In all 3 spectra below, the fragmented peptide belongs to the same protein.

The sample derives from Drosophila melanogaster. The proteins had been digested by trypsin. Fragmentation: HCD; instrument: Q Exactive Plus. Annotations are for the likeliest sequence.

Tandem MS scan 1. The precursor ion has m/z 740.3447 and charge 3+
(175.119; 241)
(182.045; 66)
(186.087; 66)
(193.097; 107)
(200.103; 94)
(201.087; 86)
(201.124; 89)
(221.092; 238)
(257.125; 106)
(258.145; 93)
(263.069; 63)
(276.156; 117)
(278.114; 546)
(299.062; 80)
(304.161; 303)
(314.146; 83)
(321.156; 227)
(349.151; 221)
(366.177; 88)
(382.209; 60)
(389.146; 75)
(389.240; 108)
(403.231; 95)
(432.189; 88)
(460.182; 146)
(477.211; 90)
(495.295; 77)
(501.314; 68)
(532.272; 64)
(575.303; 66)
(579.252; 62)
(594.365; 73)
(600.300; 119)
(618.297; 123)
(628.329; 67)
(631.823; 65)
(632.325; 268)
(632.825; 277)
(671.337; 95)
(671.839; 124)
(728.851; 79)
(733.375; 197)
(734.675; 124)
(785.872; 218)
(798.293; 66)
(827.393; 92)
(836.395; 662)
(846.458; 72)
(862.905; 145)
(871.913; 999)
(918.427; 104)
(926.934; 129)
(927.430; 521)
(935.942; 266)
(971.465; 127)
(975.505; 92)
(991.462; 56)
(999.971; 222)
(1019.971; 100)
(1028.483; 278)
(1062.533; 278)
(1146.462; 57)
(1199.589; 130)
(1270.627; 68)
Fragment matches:
* 276.156 = y2
* 389.240 = y3
* 575.303 = y5
* 733.375 = y7
* 846.458 = y8
* 975.505 = y9
* 1062.533 = y10
* 1199.589 = y11
* 600.300 = y11^2
* 1270.627 = y12
* 671.337 = y13^2
* 728.851 = y14^2
* 785.872 = y15^2
* 836.395 = y16^2
* 871.913 = y17^2
* 935.942 = y18^2
* 971.465 = y19^2
* 999.971 = y20^2
* 1028.483 = y21^2
* 221.092 = b2
* 278.114 = b3
* 349.151 = b4
* 477.211 = b5
* 579.252 = b12^2
* 258.145 = y2-18
* 628.329 = y6-18
* 827.393 = y16-18^2
* 862.905 = y17-18^2
* 926.934 = y18-18^2
* 927.430 = y18-17^2
* 991.462 = y20-17^2
* 1019.971 = y21-17^2
* 460.182 = b5-17
* 193.097 = a2
* 321.156 = a4
* 734.675 = p-17^3
* 186.087 = GGA internal
* 200.103 = AQ internal
* 201.124 = IS internal
* 257.125 = GAQ internal
* 314.146 = GGAQ internal
* 671.839 = y13^2 M+1
Putative peptide: YGGAQATNDAAHSQ[Deamidated]ISAADLEK
Conf.: confident

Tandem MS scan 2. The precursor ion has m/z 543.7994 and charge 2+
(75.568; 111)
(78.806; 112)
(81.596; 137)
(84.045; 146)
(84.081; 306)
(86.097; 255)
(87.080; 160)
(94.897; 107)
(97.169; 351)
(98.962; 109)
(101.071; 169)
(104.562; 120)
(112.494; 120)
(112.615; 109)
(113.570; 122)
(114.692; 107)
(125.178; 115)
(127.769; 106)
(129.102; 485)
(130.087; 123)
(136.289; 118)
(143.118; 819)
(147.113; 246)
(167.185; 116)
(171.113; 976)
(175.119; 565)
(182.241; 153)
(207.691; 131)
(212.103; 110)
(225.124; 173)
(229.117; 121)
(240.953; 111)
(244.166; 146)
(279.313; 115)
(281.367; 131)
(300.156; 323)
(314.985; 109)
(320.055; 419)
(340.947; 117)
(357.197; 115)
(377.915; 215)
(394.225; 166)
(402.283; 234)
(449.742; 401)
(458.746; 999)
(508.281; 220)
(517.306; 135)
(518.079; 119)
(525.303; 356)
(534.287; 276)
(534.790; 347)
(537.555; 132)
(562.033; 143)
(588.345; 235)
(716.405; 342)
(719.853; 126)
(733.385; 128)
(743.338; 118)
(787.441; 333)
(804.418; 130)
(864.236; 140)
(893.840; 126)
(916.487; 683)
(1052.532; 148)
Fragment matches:
* 175.119 = y1
* 402.283 = y3
* 517.306 = y4
* 588.345 = y5
* 716.405 = y6
* 787.441 = y7
* 394.225 = y7^2
* 916.487 = y8
* 458.746 = y8^2
* 508.281 = y9^2
* 171.113 = b2
* 300.156 = b3
* 449.742 = y8-18^2
* 143.118 = a2
* 534.790 = p-18^2
* 229.117 = VQ[Deamidated] internal
* 84.045 = immonium Q-17
* 84.081 = immonium K-17
* 101.071 = immonium Q
Putative peptide: AVQ[Deamidated]AQADKVR
Conf.: confident

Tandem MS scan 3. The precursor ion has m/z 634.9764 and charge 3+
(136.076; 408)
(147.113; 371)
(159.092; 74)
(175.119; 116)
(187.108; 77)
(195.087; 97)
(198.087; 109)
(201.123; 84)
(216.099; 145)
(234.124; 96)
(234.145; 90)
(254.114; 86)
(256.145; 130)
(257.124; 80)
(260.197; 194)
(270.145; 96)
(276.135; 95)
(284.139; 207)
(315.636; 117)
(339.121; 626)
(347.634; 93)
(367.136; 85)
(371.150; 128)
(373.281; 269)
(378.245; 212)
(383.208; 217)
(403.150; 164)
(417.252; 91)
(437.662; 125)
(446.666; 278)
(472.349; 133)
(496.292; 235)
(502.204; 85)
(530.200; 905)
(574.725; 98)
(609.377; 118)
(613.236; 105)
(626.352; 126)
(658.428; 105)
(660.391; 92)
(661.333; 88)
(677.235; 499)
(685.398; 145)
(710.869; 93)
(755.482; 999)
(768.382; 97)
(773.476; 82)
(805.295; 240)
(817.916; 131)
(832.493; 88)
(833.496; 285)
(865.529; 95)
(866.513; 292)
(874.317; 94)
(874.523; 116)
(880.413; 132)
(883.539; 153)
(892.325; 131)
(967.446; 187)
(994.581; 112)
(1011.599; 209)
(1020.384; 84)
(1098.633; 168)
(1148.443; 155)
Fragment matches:
* 147.113 = y1
* 260.197 = y2
* 373.281 = y3
* 472.349 = y4
* 658.428 = y5
* 755.482 = y6
* 378.245 = y6^2
* 883.539 = y7
* 1011.599 = y8
* 1098.633 = y9
* 195.087 = b2
* 367.136 = b4
* 530.200 = b5
* 677.235 = b6
* 339.121 = b6^2
* 805.295 = b7
* 403.150 = b7^2
* 892.325 = b8
* 446.666 = b8^2
* 1020.384 = b9
* 1148.443 = b10
* 574.725 = b10^2
* 866.513 = y7-17
* 994.581 = y8-17
* 613.236 = b6-64
* 874.317 = b8-18
* 437.662 = b8-18^2
* 502.204 = a5
* 198.087 = QS-18 internal
* 216.099 = QS internal
* 256.145 = PW-28 internal
* 257.124 = QQ internal
* 284.139 = PW internal
* 383.208 = PWV internal
* 496.292 = PWVL internal
* 609.377 = PWVLL internal
* 136.076 = immonium Y
* 159.092 = immonium W
Putative peptide: HGN[Deamidated]GYM[Oxidation]QSQQPWVLLK
Conf.: probable

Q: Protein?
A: Methionine--tRNA ligase, cytoplasmic (MetRS, A1ZBE9).

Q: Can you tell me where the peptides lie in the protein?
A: HGNGYMQSQQPWVLLK (706-721), YGGAQATNDAAHSQISAADLEK (809-830), AVQAQADKVR (831-840).

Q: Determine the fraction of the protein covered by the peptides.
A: The coverage comes to 48 of 1022 residues, or 5%.